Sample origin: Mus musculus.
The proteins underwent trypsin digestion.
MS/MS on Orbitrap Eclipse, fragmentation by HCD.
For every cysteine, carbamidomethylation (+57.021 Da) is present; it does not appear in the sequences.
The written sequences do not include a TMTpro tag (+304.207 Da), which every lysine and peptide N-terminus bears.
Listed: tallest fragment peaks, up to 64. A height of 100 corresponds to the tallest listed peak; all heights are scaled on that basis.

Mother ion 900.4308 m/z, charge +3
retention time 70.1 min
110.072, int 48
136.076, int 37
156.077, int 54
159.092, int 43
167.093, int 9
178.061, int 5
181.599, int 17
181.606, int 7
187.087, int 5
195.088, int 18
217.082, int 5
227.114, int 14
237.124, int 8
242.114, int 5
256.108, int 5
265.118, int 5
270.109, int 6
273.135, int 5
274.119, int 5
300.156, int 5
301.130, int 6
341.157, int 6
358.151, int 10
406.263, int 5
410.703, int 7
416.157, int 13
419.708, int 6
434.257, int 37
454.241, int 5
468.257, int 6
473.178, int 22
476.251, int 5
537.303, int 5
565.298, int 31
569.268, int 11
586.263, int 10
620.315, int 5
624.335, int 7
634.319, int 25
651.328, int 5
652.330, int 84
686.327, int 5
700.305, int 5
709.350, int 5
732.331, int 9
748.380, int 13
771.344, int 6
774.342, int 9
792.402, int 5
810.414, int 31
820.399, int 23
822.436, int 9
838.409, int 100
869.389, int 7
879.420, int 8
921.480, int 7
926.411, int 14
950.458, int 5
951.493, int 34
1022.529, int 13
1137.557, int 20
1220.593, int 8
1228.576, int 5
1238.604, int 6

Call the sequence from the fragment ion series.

For precursor m/z 900.4308 and charge 3+: neutral mass 2698.271 Da.

y ions in order from the C-terminus, measured from water plus a proton (19.018):
y1 156.077: +137.059 = H
y2 227.114: +71.037 = A
y3 341.157: +114.043 = N
y4 454.241: +113.084 = L/I
y5 569.268: +115.027 = D
y6 732.331: +163.063 = Y
y7 869.389: +137.058 = H
y8 926.411: +57.022 = G
Step from the last y ion to MH+: 1772.87 = an unresolved gap

b ladder, starting at 1.007 for a proton, read from the N-terminus:
b1 434.257: +433.250 = E with the terminal +304.21
b2 565.298: +131.041 = M
b3 652.330: +87.032 = S
b4 838.409: +186.079 = W
b5 951.493: +113.084 = L/I
b6 1022.529: +71.036 = A
b7 1137.557: +115.028 = D
b8 1238.604: +101.047 = T

Across the two ladders, b 1238.604 to the complement of y 926.411: 535.27 = an unresolved gap

Sequence with mass gaps: EMSWLADT<gap 535.27>GHYDLNAH. L is written for L/I.

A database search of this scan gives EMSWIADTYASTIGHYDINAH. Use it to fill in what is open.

- YASTI: calculated 535.264, observed 535.27
Peptide mass: 2698.266 Da (calculated).

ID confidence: very strong, 99%
Peaks accounted for:
imm. H 110.072
imm. Y 136.076
y1 156.077
imm. W 159.092
internal-GH-CO 167.093
internal-GH 195.088
internal-DT 217.082
y2 227.114
internal-TY-CO 237.124
internal-SW-H2O 256.108
internal-TY 265.118
internal-HY-CO 273.135
internal-SW 274.119
internal-IAD 300.156
internal-HY 301.130
y3 341.157
internal-GHY 358.151
a1 406.263
internal-HYD 416.157
b1 434.257
y4 454.241
internal-GHYD 473.178
a2 537.303
b2 565.298
y5 569.268
a3 624.335
b3-H2O 634.319
b3 652.330
y6 732.331
a4 810.414
b4-H2O 820.399
b4 838.409
y7 869.389
y8 926.411
b5 951.493
b6 1022.529
b7 1137.557
b8-H2O 1220.593
b19-NH3²⁺ 1228.576
b8 1238.604